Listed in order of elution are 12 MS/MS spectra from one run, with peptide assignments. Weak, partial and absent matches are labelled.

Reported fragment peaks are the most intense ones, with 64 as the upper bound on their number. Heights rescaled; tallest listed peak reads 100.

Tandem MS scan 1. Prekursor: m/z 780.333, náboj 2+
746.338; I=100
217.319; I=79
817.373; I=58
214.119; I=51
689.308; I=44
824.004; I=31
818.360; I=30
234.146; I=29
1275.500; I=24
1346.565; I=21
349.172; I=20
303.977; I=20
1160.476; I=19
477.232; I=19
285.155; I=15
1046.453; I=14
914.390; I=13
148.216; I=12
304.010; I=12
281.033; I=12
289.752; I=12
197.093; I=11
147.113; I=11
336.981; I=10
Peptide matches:
#1 VNADNNN(+0.98)AGPDQDSK (confidence 45%)
#2 VNADNN(+0.98)NAGPDQDSK (confidence 40%)
#3 VNADN(+0.98)NNAGPDQDSK (confidence 10%)
The fragments leave the site open.
Ion assignments for the first candidate: y(1) (147.113) | b(2)-NH3 (197.093) | b(2) (214.119) | y(2) (234.146) | b(3) (285.155) | y(3) (349.172) | y(4) (477.232) | y(6) (689.308) | y(7) (746.338) | y(8) (817.373) | y(9)-H2O (914.390) | y(10) (1046.453) | y(11) (1160.476) | y(12) (1275.500) | y(13) (1346.565)

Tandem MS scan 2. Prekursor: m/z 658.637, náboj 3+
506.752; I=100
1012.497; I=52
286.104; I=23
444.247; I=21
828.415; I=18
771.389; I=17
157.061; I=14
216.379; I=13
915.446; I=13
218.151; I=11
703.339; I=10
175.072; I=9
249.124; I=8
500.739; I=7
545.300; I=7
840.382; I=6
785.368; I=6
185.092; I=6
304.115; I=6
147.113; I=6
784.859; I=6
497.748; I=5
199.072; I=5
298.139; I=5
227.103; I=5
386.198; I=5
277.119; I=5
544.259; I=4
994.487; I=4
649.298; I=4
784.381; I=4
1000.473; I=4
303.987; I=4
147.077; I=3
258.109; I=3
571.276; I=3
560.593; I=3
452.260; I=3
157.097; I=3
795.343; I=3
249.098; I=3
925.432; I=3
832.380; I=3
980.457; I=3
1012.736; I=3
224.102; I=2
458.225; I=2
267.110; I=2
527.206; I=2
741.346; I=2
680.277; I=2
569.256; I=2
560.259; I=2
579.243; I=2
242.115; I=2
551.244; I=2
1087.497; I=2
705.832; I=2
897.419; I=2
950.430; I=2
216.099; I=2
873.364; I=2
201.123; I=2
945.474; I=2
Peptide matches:
#1 FEQSASNFHQQQAEGHK as its M+1 isotope (confidence 75%)
Ion assignments: y(1) (147.113) | a(2) (249.124) | b(2) (277.119) | y(12)^2 (705.832) | y(13)^2 (741.346) | y(14)^2 (784.859) | y(14)^2 M+1 (785.368) | y(15)-NH3^2 (840.382) | y(8) (925.432)

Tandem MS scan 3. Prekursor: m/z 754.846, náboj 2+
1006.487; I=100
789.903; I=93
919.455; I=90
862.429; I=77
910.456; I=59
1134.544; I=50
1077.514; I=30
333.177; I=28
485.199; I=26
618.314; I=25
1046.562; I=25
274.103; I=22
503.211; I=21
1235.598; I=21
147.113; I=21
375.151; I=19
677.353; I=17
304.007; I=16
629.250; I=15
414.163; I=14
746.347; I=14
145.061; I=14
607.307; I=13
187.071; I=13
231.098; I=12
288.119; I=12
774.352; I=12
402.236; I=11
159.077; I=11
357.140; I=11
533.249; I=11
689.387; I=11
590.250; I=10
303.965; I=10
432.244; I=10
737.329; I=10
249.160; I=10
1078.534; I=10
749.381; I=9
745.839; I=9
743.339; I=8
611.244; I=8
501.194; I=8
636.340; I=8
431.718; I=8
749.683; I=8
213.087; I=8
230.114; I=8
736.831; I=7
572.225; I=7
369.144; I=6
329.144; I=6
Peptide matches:
#1 SGETGASGP(+15.99)P(+15.99)GFVGEK (confidence 90%)
Modifications: oxidation on P9 and oxidation on P10
Protein: Collagen alpha-2(I) chain (COL1A2, P02465)
Order taken from the database: S1-G2, G11-F12, G14-E15
Ion assignments: b(2) (145.061) | y(1) (147.113) | int(TG) (159.077) | int(GE) (187.071) | int(ET-H2O) (213.087) | int(TGA) (230.114) | int(ET) (231.098) | b(3) (274.103) | int(GET) (288.119) | int(ASGP(+15.99)) (329.144) | y(3) (333.177) | b(4)-H2O (357.140) | b(4) (375.151) | b(5)-H2O (414.163) | y(8)^2 (431.718) | y(4) (432.244) | b(6)-H2O (485.199) | b(6) (503.211) | b(7)-H2O (572.225) | b(7) (590.250) | y(6)-H2O (618.314) | b(8)-H2O (629.250) | y(6) (636.340) | parent-H2O^2 (745.839) | parent-NH3^2 (746.347) | y(7) (749.381) | y(8) (862.429) | y(9) (919.455) | y(10) (1006.487) | y(11) (1077.514) | y(12) (1134.544) | y(13) (1235.598)

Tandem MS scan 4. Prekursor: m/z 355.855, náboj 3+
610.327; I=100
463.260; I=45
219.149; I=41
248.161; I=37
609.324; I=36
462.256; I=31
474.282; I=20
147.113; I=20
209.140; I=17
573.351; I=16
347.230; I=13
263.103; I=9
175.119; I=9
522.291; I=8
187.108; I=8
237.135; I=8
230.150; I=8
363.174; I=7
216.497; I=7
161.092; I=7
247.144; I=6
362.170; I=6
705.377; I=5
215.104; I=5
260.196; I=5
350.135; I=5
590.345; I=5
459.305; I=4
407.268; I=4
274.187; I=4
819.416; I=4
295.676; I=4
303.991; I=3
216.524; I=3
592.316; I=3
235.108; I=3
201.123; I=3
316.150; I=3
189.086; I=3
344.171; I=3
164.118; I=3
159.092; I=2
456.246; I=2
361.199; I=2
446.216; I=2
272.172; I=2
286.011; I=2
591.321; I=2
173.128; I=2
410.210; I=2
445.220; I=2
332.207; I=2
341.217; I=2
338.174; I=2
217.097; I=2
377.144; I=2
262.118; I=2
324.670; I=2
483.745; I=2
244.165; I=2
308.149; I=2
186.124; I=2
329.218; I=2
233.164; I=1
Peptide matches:
#1 VFNDMK(+57.02)VR (confidence 75%)
Ion assignments: y(1) (175.119) | a(2) (219.149) | b(2) (247.144) | y(2) (274.187) | y(4)^2 (295.676) | y(6)^2 (410.210) | y(3) (459.305) | y(7)^2 (483.745) | y(4) (590.345) | y(5) (705.377) | y(6) (819.416)

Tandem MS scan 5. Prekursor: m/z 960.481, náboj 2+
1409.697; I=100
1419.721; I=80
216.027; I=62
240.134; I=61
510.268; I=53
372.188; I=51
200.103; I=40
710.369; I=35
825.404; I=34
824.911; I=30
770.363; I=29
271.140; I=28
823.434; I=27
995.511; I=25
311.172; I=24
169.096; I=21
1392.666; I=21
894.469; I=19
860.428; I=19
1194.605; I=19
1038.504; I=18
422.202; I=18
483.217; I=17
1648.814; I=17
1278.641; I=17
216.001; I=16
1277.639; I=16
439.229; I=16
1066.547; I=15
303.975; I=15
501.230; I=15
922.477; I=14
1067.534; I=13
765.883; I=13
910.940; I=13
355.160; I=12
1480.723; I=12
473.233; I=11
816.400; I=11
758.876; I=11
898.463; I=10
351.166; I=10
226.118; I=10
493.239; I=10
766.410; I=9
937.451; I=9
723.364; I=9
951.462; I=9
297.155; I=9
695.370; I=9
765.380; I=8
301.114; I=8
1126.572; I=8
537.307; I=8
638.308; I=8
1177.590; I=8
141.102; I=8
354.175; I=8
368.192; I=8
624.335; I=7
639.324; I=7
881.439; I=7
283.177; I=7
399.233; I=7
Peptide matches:
#1 VTNGQ(+0.98)PQQATAGAASGGYIK (confidence 98%)
Modifications: deamidation on Q5
Protein: Synaptosomal-associated protein (SNAP23, A0ABZ3NNG4)
Order taken from the database: N3-G4, P6-Q7, G16-K20
Ion assignments: int(AGA) (200.103) | int(AGAA) (271.140) | b(3)-H2O (297.155) | int(NGQ(+0.98)) (301.114) | b(4)-H2O (354.175) | b(4)-NH3 (355.160) | b(4) (372.188) | y(10)-NH3^2 (439.229) | a(5) (473.233) | b(5)-H2O (483.217) | b(5) (501.230) | y(5) (537.307) | y(6) (624.335) | y(7) (695.370) | y(15)^2 (710.369) | y(16)-H2O^2 (765.883) | y(8) (766.410) | y(9) (823.434) | y(18)^2 (860.428) | y(10) (894.469) | y(19)^2 (910.940) | parent-H2O^2 (951.462) | y(11) (995.511) | y(12) (1066.547) | y(13)-NH3 (1177.590) | y(13) (1194.605) | y(15) (1419.721)

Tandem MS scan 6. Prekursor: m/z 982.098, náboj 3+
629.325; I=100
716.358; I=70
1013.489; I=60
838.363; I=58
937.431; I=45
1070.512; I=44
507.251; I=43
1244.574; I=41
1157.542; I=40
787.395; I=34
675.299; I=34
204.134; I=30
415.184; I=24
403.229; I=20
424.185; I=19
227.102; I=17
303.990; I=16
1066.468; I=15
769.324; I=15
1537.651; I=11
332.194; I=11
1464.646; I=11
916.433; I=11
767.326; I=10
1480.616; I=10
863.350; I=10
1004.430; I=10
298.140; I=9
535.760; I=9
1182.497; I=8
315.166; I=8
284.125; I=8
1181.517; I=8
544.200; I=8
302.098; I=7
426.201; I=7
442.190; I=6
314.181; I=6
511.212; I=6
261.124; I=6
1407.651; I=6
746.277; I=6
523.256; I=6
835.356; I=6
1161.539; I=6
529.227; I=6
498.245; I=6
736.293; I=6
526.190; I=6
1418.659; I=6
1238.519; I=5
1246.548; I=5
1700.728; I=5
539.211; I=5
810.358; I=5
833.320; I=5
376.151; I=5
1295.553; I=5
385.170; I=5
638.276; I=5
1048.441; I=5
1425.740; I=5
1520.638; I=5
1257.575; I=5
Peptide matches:
#1 LGEDPYYVEN(+0.98)GGGQGYSSGPEASPEAQGK (confidence 95%)
Modifications: deamidation on N10
Protein: CD34 molecule (CD34, A0A3Q1LL53)
Order taken from the database: L1-D4, P5-Y6, N10-G11, G13-Q14, P24-E25, G28-K29
Ion assignments: y(2) (204.134) | int(PE) (227.102) | int(PY) (261.124) | int(GPE) (284.125) | int(PEA) (298.140) | int(GED) (302.098) | y(3)-H2O (314.181) | y(6)^2 (315.166) | y(3) (332.194) | int(DPY) (376.151) | int(PEAS) (385.170) | y(4) (403.229) | b(4) (415.184) | int(PYY) (424.185) | int(YYV) (426.201) | y(10)-H2O^2 (498.245) | y(10)^2 (507.251) | int(PYYV) (523.256) | y(11)^2 (535.760) | int(DPYY) (539.211) | y(6) (629.325) | b(6) (675.299) | y(7) (716.358) | int(PYYVEN(+0.98)) (767.326) | y(8) (787.395) | b(7) (838.363) | y(9) (916.433) | b(8) (937.431) | y(21)^2 (1004.430) | y(10) (1013.489) | b(9) (1066.468) | y(11) (1070.512) | y(12) (1157.542) | b(11) (1238.519) | y(13) (1244.574) | b(12) (1295.553) | y(14) (1407.651) | y(15) (1464.646) | b(14) (1480.616) | b(15) (1537.651)

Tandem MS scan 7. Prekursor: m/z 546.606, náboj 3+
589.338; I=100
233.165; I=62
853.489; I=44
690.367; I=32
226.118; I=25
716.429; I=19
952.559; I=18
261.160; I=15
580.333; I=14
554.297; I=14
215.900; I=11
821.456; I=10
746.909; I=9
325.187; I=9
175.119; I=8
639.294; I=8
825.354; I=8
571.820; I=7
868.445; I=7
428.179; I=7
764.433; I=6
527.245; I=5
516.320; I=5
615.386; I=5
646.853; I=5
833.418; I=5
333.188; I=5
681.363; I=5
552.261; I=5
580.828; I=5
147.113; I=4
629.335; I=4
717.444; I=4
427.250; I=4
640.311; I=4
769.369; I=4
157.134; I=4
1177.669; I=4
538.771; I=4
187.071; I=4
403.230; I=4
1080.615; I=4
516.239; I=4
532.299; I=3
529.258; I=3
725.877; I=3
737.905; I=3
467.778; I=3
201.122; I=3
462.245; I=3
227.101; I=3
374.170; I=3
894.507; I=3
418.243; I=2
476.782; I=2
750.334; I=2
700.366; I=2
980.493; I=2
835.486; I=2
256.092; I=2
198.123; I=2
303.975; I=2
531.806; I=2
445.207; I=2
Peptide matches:
#1 LAPEFAALGESGSSSSK (confidence 80%)
Ion assignments: y(1) (147.113) | a(2) (157.134) | y(6) (552.261) | b(6) (629.335) | y(7) (639.294) | b(7) (700.366) | y(9) (825.354)

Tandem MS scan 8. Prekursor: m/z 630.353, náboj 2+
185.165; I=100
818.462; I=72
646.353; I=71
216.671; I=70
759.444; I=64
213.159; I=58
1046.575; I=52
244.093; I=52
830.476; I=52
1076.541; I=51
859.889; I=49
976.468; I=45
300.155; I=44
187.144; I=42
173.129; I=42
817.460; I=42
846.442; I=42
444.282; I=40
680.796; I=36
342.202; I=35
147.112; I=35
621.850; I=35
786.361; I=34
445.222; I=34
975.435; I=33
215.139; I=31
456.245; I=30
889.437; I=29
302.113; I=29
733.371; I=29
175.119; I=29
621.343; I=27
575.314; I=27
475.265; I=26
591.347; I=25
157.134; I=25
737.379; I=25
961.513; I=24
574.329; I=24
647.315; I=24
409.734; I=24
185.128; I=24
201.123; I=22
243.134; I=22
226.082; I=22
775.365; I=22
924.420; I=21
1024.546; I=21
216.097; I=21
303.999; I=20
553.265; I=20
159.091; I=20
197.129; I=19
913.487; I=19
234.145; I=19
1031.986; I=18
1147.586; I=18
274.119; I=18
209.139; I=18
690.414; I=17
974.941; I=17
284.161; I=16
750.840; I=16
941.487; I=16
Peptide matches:
#1 QAEQLVFPLSK (confidence 75%)
Ion assignments: y(1) (147.112) | y(2) (234.145) | y(4) (444.282) | b(5)-NH3 (553.265) | y(5)-NH3 (574.329) | y(5) (591.347) | parent-H2O^2 (621.343) | parent-NH3^2 (621.850) | y(6) (690.414) | b(8) (913.487)

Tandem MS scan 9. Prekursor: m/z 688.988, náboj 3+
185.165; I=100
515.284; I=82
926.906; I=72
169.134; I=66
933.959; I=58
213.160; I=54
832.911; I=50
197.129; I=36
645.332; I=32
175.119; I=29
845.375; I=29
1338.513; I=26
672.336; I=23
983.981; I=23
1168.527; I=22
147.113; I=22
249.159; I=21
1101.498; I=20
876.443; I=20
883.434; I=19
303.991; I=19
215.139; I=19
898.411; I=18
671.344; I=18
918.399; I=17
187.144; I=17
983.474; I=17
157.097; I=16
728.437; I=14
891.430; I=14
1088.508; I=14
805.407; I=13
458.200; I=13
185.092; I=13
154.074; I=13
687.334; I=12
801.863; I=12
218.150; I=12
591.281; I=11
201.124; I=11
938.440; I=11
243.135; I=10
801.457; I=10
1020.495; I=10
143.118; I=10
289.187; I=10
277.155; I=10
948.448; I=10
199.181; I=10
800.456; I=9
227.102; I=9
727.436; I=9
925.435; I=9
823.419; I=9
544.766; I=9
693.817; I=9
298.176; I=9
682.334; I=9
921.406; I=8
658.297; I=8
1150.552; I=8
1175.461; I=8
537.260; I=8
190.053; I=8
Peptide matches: no peptide assigned

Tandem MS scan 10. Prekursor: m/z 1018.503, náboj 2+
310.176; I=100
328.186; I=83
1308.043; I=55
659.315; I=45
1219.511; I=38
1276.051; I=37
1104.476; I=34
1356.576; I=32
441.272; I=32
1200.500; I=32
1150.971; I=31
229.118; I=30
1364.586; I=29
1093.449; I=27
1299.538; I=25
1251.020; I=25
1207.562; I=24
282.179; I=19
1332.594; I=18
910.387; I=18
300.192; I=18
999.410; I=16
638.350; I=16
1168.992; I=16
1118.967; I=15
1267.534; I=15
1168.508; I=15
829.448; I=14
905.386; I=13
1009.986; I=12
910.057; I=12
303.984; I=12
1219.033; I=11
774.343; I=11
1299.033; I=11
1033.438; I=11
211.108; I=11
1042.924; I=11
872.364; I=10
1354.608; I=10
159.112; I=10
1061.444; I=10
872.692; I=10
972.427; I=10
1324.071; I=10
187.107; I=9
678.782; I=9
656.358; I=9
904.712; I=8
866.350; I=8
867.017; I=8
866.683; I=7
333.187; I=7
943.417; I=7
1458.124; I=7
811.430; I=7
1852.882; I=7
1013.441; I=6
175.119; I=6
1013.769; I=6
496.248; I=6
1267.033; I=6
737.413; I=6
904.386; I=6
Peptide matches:
#1 SPPSVTLFPPSTEELNGNK + a sodium ion in place of a proton (+21.982 Da) (site open) (confidence 35%)
Ion assignments: b(8)-H2O (811.430) | b(8) (829.448) | parent-NH3^2 (1009.986) | y(9) (1013.441) | y(11) (1207.562) | y(12) (1354.608)

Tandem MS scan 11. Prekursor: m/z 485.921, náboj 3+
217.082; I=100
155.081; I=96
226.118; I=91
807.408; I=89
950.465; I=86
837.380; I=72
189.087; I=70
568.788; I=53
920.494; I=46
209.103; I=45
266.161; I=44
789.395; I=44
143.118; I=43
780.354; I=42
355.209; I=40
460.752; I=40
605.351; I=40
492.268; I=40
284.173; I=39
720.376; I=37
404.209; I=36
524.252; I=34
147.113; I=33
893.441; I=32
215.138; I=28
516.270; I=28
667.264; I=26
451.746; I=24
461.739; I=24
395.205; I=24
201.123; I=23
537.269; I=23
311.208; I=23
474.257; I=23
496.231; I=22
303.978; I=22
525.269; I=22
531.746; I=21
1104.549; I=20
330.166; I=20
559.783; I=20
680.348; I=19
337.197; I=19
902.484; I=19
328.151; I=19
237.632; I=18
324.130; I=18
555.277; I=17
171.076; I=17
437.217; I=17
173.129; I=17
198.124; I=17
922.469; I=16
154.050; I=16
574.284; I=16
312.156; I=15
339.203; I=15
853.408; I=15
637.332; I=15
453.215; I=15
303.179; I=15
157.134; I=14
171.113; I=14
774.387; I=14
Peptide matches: unknown

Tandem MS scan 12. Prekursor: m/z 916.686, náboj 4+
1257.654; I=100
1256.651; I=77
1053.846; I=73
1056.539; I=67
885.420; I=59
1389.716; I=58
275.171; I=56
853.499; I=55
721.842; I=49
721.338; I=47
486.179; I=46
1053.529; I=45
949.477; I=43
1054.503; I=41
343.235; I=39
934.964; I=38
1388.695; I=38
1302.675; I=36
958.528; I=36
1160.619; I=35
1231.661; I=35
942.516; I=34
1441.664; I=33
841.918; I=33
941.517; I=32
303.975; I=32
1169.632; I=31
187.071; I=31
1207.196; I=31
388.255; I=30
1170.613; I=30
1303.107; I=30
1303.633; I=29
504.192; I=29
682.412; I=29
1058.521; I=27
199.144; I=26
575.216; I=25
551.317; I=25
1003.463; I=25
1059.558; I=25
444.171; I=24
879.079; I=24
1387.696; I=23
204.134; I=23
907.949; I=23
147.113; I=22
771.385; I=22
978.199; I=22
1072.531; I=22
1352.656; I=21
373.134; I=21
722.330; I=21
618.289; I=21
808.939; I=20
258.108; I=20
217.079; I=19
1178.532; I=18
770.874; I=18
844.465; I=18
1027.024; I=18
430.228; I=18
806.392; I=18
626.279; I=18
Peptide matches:
#1 ADDTTPSTGLVGDSYEALVSAAVPEHEPPHTSPGEK as its M+2 isotope (confidence 90%)
Modifications: none
Protein: Biorientation of chromosomes in cell division 1 like 1 (BOD1L1, A0AAA9T5M5)
Order taken from the database: A1-D2, D3-T5, P6-V11, G12-E16, A17-L18, P24-E27, P28-S32, P33-E35
Ion assignments: y(1) (147.113) | b(2) (187.071) | y(4) (430.228) | b(5)-H2O (486.179) | b(5) (504.192) | y(13)^2 (721.338) | y(13)^2 M+1 (721.842) | y(14)^2 (770.874) | y(15)^2 (806.392) | y(16)^2 (841.918) | y(17)^2 (885.420) | y(18)^2 (934.964) | y(9) (949.477) | y(20)^2 (1027.024) | y(31)^3 (1053.529) | b(11) (1058.521) | y(13) (1441.664)

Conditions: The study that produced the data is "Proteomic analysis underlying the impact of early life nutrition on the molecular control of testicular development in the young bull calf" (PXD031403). Derived from Bos taurus. The sample: material: testes parenchyma. Proteins were proteolysed with trypsin. Note that the data were acquired on Q Exactive with HCD fragmentation.